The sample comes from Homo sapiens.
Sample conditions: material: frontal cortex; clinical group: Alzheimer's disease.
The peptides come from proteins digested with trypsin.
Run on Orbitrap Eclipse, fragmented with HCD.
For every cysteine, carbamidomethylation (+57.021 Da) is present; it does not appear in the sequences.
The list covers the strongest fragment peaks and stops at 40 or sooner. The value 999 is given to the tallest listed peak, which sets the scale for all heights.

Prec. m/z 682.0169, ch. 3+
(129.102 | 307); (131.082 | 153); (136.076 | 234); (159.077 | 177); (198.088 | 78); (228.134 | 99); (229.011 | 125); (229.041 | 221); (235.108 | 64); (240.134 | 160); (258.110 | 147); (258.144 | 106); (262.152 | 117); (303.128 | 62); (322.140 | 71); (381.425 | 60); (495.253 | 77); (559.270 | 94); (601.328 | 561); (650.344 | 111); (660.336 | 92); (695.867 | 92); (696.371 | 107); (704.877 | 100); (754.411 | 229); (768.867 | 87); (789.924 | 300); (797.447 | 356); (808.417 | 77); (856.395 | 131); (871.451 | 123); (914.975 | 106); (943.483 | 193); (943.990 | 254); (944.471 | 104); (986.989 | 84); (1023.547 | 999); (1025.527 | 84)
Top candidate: ASGSYAVQEKPEPVPLESR (prob. 0.99)
Mods: none; Error: +0.8 ppm; Matched intensity: 76%; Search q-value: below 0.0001; Protein match: Nucleus accumbens-associated protein 2 (NACC2, Q96BF6); Neutral mass: 2043.029 Da; Stretches of unproven order: Q8-K10, P11-E12, P13-V14, P15-E17, S18-R19
Assignments: 262.15 -> y2 +SR | 601.33 -> y5 +PLE | 797.45 -> y7 +PV | 1023.55 -> y9 +PE | 704.88 -> y12++ +QEK | 754.41 -> y13++ +V | 789.92 -> y14++ +A | 871.45 -> y15++ +Y | 914.98 -> y16++ +S | 943.48 -> y17++ +G | 986.99 -> y18++ +S | 159.08 -> b2 +AS | 303.13 -> b4 +GS | 695.87 -> y12-H2O++ | 696.37 -> y12-NH3++ | 198.09 -> b3-H2O | 131.08 -> a2 | 228.13 -> internal VQ | 235.11 -> internal YA | 240.13 -> internal EK-H2O | 258.11 -> internal QE | 258.14 -> internal EK | 322.14 -> internal SYA | 136.08 -> imm. Y | 943.99 -> y17++ M+1